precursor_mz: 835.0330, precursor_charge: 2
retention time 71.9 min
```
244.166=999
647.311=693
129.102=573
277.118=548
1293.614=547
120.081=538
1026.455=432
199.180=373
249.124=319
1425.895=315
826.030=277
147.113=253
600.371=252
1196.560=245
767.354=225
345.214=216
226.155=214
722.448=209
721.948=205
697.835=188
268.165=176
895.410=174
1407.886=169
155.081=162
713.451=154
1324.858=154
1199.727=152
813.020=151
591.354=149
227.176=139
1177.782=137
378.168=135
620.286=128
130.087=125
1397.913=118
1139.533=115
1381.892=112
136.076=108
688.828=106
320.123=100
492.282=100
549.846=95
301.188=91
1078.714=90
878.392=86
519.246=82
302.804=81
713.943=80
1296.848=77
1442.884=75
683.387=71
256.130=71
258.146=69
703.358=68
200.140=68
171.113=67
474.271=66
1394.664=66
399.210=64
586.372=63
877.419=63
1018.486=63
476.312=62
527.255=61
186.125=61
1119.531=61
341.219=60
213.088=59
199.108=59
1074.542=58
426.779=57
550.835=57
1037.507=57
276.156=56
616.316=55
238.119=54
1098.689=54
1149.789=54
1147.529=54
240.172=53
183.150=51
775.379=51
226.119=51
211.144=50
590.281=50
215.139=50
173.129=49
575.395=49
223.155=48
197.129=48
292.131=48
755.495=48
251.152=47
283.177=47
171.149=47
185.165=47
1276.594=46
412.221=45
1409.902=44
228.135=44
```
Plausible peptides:
* LLPFRKPLIVFTPK | 99%
Modified residues: none; Monoisotopic mass: 1668.0491 Da; Error: +1.4 ppm; Share of listed intensity explained: 41%; Measured neutral mass: 1668.051 Da
Fragment assignments: y2 at 244.166, y1-H2O at 129.102, imm(F) at 120.081, a2 at 199.180, b12 at 1425.895, precursor-H2O++ at 826.030, y1 at 147.113, y3 at 345.214, y2-H2O at 226.155, y12++ isotope at 722.448, y12++ at 721.948, b12-H2O at 1407.886, b12++ at 713.451, b11 at 1324.858, y5 at 591.354, b2 at 227.176, b10 at 1177.782, y1-NH3 at 130.087, y4 at 492.282, b9 at 1078.714, a11 at 1296.848, y12 at 1442.884, y4-H2O at 474.271, b7++ at 426.779, a10 at 1149.789, b6 at 755.495

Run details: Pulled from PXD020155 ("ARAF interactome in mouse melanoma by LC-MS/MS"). Derived from Mus musculus. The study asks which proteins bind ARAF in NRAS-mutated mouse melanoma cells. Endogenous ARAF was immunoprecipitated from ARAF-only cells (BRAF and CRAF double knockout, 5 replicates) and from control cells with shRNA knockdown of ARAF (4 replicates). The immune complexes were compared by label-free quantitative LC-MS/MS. Conditions of this sample: strain: NRAS-mutated mouse melanoma cells; material: cultured melanoma cells; medium: HAM F-12 with 10% fetal bovine serum; extract: anti-ARAF immunoprecipitation, on-bead tryptic digest. Digested with trypsin. The instrument was Q Exactive HF-X, and the fragmentation method was HCD.